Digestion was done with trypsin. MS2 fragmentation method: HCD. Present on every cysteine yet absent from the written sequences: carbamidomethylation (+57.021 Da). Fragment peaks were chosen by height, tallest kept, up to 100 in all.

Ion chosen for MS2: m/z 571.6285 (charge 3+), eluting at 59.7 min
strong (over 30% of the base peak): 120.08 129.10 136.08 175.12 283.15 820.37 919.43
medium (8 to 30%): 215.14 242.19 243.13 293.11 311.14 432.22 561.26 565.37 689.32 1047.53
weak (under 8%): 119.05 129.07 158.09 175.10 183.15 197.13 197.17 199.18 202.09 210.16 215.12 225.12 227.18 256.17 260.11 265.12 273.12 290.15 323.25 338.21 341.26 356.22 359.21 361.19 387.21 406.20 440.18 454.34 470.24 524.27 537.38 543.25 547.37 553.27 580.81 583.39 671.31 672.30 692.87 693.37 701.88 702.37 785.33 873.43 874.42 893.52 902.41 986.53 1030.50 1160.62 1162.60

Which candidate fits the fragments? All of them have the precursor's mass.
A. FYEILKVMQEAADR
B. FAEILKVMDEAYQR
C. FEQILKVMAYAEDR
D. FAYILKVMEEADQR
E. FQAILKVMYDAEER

A, namely FYEILKVMQEAADR. b and y ions that find a matching peak: 17 for A, 1 for B, 2 for C, 2 for D and 1 for E.

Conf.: 0.99
Assigned peaks:
mz,ion
175.12,y(1)
290.15,y(2)
361.19,y(3)
432.22,y(4)
561.26,y(5)
689.32,y(6)
820.37,y(7)
919.43,y(8)
1047.53,y(9)
524.27,y(9)++
1160.62,y(10)
580.81,y(10)++
701.88,y(12)++
311.14,b(2)
440.18,b(3)
553.27,b(4)
893.52,b(7)
158.09,y(1)-NH3
273.12,y(2)-NH3
543.25,y(5)-H2O
671.31,y(6)-H2O
672.30,y(6)-NH3
902.41,y(8)-NH3
1030.50,y(9)-NH3
692.87,y(12)-H2O++
693.37,y(12)-NH3++
283.15,a(2)
199.18,int IL-CO
215.14,int EI-CO
225.12,int EI-H2O
227.18,int IL
242.19,int LK
243.13,int EI
260.11,int MQ
265.12,int YE-CO
293.11,int YE
338.21,int EIL-H2O
341.26,int LKV
356.22,int EIL
359.21,int KVM
406.20,int YEI
454.34,int ILKV
120.08,F immonium
136.08,Y immonium
702.37,y(12)++ isotope